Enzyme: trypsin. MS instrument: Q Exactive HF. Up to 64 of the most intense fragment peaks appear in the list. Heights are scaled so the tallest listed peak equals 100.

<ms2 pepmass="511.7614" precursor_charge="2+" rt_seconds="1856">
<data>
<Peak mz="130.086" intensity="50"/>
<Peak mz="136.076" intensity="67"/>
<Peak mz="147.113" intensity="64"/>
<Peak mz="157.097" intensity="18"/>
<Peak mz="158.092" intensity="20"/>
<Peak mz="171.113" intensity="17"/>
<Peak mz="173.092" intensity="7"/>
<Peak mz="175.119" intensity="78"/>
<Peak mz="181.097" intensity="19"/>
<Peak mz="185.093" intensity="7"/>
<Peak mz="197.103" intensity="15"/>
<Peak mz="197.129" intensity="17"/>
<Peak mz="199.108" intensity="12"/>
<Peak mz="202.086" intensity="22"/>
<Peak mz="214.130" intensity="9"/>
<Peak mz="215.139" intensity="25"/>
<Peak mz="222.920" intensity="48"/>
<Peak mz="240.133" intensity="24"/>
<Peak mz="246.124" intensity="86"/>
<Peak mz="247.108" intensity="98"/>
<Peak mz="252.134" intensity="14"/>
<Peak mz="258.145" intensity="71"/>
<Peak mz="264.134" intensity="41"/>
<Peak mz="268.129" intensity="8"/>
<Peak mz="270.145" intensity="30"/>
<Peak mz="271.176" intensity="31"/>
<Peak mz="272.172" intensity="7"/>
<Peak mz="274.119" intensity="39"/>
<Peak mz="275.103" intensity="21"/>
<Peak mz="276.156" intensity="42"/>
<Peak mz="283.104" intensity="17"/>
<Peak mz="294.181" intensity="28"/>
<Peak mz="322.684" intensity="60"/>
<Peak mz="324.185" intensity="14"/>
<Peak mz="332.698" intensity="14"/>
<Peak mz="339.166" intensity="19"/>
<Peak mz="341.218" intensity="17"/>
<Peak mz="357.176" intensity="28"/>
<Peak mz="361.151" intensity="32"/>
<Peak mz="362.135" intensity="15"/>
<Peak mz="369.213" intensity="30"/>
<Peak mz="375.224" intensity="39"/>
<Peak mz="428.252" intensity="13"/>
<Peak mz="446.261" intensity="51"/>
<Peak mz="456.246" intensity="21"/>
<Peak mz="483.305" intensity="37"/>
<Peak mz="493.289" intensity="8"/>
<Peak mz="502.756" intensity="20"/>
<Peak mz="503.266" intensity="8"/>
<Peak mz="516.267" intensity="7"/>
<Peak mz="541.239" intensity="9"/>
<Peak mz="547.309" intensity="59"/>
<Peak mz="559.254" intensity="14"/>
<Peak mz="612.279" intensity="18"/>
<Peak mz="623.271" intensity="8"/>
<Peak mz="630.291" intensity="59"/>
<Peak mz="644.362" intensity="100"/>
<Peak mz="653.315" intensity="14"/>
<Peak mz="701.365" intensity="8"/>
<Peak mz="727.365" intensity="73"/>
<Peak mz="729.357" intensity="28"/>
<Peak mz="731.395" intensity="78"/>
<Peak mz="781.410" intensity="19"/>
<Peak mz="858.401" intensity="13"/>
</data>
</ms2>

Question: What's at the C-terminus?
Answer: K, that is, lysine.

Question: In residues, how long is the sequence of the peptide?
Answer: 9 amino acid residues.

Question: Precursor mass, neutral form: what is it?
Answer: The expression (m/z − 1.00728) × 2 evaluates to 1021.508 Da.

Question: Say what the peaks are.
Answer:
mz,ion
147.113,y1
276.156,y2
375.224,y3
446.261,y4
547.309,y5
644.362,y6
322.684,y6^2+
731.395,y7
130.086,y1-NH3
258.145,y2-H2O
428.252,y4-H2O
274.119,b2-H2O
275.103,b2-NH3
361.151,b3-H2O
362.135,b3-NH3
559.254,b5-H2O
630.291,b6-H2O
729.357,b7-H2O
858.401,b8-H2O
264.134,a2
502.756,prec-H2O^2+
157.097,internal SP-CO
171.113,internal AV
173.092,internal TA
181.097,internal PT-H2O
185.093,internal SP
199.108,internal PT
252.134,internal PTA-H2O
270.145,internal PTA
357.176,internal SPTA
369.213,internal PTAV
136.076,imm. Y

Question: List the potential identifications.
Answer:
1) QYSPTAVEK (very strong)

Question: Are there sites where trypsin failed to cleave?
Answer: Zero.